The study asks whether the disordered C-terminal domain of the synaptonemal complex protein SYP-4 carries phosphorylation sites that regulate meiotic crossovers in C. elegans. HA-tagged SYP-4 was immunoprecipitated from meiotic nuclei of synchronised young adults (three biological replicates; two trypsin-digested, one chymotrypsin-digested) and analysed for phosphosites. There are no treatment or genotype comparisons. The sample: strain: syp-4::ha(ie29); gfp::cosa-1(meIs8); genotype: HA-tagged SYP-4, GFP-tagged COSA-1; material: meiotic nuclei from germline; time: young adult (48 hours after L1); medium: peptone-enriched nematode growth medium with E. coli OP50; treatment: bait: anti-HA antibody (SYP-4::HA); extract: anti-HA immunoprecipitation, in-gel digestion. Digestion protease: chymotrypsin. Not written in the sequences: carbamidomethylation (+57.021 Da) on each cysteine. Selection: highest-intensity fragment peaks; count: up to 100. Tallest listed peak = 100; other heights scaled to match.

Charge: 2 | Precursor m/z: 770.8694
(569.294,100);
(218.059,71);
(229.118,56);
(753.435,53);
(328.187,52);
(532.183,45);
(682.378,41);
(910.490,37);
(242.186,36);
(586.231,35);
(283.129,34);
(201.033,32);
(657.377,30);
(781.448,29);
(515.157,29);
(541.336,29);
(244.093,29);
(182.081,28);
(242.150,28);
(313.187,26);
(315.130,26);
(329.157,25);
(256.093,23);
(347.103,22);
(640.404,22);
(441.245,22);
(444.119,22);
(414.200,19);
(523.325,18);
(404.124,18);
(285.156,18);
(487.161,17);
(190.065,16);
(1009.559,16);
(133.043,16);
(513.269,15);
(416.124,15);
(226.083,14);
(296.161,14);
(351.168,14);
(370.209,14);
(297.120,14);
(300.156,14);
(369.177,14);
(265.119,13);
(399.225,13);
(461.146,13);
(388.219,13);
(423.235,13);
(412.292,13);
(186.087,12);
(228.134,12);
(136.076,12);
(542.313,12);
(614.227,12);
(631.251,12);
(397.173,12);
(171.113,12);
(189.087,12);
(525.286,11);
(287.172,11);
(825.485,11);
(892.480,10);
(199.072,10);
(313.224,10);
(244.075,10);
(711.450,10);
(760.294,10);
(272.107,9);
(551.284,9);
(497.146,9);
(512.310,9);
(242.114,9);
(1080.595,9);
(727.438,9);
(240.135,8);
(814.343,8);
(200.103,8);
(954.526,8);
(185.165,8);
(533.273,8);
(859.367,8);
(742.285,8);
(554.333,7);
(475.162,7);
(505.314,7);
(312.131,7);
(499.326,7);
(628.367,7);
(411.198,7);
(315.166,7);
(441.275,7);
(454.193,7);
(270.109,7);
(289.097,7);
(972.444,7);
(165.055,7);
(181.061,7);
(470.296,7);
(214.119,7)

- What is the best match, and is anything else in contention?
  GCENAVEVIKASTY
Estimated probability: 0.99

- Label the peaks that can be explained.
  y_1 182.08
y_2 283.13
y_5 569.29
y_6 682.38
y_7 781.45
y_8 910.49
y_9 1009.56
y_10 1080.60
b_2 218.06
b_3 347.10
b_4 461.15
b_5 532.18
b_6 631.25
b_7 760.29
b_8 859.37
b_9 972.44
y_2-H2O 265.12
y_5-H2O 551.28
y_8-H2O 892.48
b_4-NH3 444.12
b_5-NH3 515.16
b_6-NH3 614.23
b_7-H2O 742.29
a_2 190.07
int. NAV 285.16
int. KAS 287.17
int. ENA-H2O 297.12
int. AVE 300.16
int. IKA 313.22
int. ENA 315.13
int. VEV 328.19
int. KAST 388.22
int. AVEV 399.23
int. CEN 404.12
int. VIKA 412.29
int. ENAV 414.20
int. VEVI 441.28
int. EVIK 470.30
int. CENA 475.16
immonium C(cam) 133.04
immonium Y 136.08

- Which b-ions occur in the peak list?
  b2, b3, b4, b5, b6, b7, b8 and b9.

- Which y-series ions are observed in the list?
  y1, y2, y5, y6, y7, y8, y9 and y10.

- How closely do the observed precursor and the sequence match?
  m/z (calc) = 770.8692; error = +0.2 ppm.

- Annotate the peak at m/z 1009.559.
  For m/z 1009.559, the assignment is y_9: the last 9 residues (VEVIKASTY), charge 1+.